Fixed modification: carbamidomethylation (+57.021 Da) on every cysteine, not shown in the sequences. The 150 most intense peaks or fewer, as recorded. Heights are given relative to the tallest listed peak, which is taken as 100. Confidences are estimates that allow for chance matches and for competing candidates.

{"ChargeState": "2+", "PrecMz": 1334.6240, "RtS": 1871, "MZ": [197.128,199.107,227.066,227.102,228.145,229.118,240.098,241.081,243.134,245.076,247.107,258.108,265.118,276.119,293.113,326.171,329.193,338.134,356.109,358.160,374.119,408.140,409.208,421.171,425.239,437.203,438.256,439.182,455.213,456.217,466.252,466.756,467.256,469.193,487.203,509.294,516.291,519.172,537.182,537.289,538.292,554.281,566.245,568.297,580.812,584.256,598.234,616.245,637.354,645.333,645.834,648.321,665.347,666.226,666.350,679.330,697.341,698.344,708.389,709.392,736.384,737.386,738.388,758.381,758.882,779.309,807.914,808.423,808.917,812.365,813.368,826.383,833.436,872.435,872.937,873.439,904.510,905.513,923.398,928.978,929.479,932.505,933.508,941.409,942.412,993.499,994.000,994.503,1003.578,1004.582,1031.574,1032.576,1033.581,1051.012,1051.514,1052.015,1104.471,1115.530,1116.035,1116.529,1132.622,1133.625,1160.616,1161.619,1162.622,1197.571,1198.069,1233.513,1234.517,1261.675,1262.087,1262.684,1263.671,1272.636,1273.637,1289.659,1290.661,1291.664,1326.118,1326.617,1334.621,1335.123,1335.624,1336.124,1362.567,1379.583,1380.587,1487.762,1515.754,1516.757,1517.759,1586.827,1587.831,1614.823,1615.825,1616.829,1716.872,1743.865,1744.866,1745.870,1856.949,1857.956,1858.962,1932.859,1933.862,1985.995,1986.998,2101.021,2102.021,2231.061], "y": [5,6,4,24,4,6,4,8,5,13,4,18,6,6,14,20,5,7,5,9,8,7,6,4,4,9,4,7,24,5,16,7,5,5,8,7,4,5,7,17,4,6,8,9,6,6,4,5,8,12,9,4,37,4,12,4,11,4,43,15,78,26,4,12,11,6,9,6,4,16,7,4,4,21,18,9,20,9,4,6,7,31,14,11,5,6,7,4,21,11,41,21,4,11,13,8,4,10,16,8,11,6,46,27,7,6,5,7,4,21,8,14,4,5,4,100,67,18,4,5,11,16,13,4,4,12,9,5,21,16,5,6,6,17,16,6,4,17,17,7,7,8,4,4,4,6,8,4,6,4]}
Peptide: RATHAQAPVVEEPEVELEDEYEQ, probability 99%
Elemental formula: C114H174N30O44
Calculated mass: 2667.2300 Da
Error: +1.3 ppm
Cleavages seen: 19 of 22
Precursor neutral mass: 2667.233 Da
Residues whose order the peaks leave open: R1-A2, P13-E14, E22-Q23
Fragment annotation: 276.119 (y2 +EQ) | 439.182 (y3 +Y) | 1379.583 (y11) | 1932.859 (y16) | 228.145 (b2 +RA) | 329.193 (b3 +T) | 466.252 (b4 +H) | 537.289 (b5 +A) | 665.347 (b6 +Q) | 736.384 (b7 +A) | 833.436 (b8 +P) | 932.505 (b9 +V) | 1031.574 (b10 +V) | 1160.616 (b11 +E) | 580.812 (b11(2+)) | 1289.659 (b12 +E) | 645.333 (b12(2+)) | 1515.754 (b14 +PE) | 758.381 (b14(2+)) | 1614.823 (b15 +V) | 807.914 (b15(2+)) | 1743.865 (b16 +E) | 872.435 (b16(2+)) | 1856.949 (b17 +L) | 928.978 (b17(2+)) | 1985.995 (b18 +E) | 993.499 (b18(2+)) | 2101.021 (b19 +D) | 1051.012 (b19(2+)) | 1115.530 (b20(2+) +E) | 258.108 (y2-H2O) | 421.171 (y3-H2O) | 666.226 (y5-NH3) | 1362.567 (y11-NH3) | 648.321 (b6-NH3) | 1272.636 (b12-NH3) | 438.256 (a4) | 509.294 (a5) | 637.354 (a6) | 708.389 (a7) | 904.510 (a9) | 1003.578 (a10) | 1132.622 (a11) | 1487.762 (a14) | 1586.827 (a15) | 1326.118 (p-NH3(2+)) | 1334.621 (p(2+)) | 197.128 (internal-PV) | 199.107 (internal-EP-CO) | 227.066 (internal-ED-H2O) | 227.102 (internal-EP) | 229.118 (internal-VE) | 243.134 (internal-EL) | 245.076 (internal-ED) | 265.118 (internal-EY-CO) | 293.113 (internal-EY) | 326.171 (internal-PEV) | 356.109 (internal-EDE-H2O) | 358.160 (internal-VEE) | 374.119 (internal-EDE) | 408.140 (internal-DEY) | 425.239 (internal-PVVE) | 455.213 (internal-VEEP) | 487.203 (internal-ELED) | 537.182 (internal-EDEY) | 554.281 (internal-PVVEE) | 568.297 (internal-PEVEL) | 697.341 (internal-PEVELE) | 456.217 (internal-VEEP+i) | 467.256 (b4+i) | 538.292 (b5+i) | 645.834 (b12(2+)+i) | 666.350 (b6+i) | 698.344 (internal-PEVELE+i) | 709.392 (a7+i) | 737.386 (b7+i) | 738.388 (b7+2i) | 758.882 (b14(2+)+i) | 808.423 (b15(2+)+i) | 872.937 (b16(2+)+i) | 873.439 (b16(2+)+2i) | 905.513 (a9+i) | 929.479 (b17(2+)+i) | 933.508 (b9+i) | 994.000 (b18(2+)+i) | 994.503 (b18(2+)+2i) | 1004.582 (a10+i) | 1032.576 (b10+i) | 1033.581 (b10+2i) | 1051.514 (b19(2+)+i) | 1052.015 (b19(2+)+2i) | 1116.035 (b20(2+)+i) | 1116.529 (b20(2+)+2i) | 1133.625 (a11+i) | 1161.619 (b11+i) | 1162.622 (b11+2i) | 1273.637 (b12-NH3+i) | 1290.661 (b12+i) | 1291.664 (b12+2i) | 1326.617 (p-NH3(2+)+i) | 1335.123 (p(2+)+i) | 1335.624 (p(2+)+2i) | 1336.124 (p(2+)+3i) | 1380.587 (y11+i) | 1516.757 (b14+i) | 1517.759 (b14+2i) | 1587.831 (a15+i) | 1615.825 (b15+i) | 1616.829 (b15+2i) | 1744.866 (b16+i) | 1745.870 (b16+2i) | 1857.956 (b17+i) | 1858.962 (b17+2i) | 1933.862 (y16+i) | 1986.998 (b18+i) | 2102.021 (b19+i)

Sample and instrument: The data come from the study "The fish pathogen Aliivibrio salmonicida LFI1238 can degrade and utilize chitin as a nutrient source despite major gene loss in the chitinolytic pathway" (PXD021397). Sampled organism(s): Aliivibrio salmonicida LFI1238. Recorded for this sample: strain: LFI1238; medium: minimal medium with 1% beta-chitin as sole carbon source; time: mid-exponential phase. The digest was prepared with trypsin. Acquisition: HCD on Q Exactive.